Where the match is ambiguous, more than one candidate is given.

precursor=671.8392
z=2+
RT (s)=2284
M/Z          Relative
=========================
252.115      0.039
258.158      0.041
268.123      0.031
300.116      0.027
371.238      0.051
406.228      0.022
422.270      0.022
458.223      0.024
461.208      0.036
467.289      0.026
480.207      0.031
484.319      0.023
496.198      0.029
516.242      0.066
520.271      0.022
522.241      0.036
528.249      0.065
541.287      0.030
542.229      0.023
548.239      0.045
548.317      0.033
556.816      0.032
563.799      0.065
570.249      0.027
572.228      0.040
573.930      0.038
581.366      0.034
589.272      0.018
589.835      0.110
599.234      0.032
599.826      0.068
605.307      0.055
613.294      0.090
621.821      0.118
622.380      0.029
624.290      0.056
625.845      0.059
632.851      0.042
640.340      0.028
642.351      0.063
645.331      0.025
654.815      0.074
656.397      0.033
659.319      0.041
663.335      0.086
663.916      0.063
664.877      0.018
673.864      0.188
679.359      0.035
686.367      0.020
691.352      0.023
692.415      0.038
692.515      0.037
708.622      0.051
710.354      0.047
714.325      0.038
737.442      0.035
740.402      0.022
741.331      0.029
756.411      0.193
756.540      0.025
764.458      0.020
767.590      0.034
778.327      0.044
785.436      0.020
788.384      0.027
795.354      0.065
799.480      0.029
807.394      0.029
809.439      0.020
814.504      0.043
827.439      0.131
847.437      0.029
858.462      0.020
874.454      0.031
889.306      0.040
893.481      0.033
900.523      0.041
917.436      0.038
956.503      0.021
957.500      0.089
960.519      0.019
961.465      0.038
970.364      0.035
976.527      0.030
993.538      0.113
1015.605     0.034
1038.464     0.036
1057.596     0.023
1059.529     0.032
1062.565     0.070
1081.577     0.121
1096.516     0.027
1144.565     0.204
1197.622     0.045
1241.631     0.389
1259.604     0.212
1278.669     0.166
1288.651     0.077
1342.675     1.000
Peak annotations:
268.123 → b3-H2O
371.238 → y3-CH4SO
484.319 → y4-CH4SO
520.271 → y9-H2O++
548.317 → y4
692.415 → y6-CH4SO
756.411 → y6
795.354 → b8
827.439 → y7
993.538 → y9-CH4SO
1144.565 → y10
1241.631 → y11
Plausible peptides:
* TPSTEAAHIM[Oxidation]LR (confidence 0.99)
PTMs: oxidation on M10
Molecular formula: C56H95N17O19S
Share of listed intensity explained: 20%
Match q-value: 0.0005
Protein match: Tight junction protein 1 (TJP1, Q07157)
Location: 976-987
Neutral mass: 1341.664 Da
Residues whose order the peaks leave open: S3-E5, A7-H8, I9-R12

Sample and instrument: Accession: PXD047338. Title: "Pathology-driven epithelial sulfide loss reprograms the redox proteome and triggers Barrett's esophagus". The biological material was derived from Homo sapiens. Protein cleavage by trypsin. Note that the instrument was timsTOF Pro 2.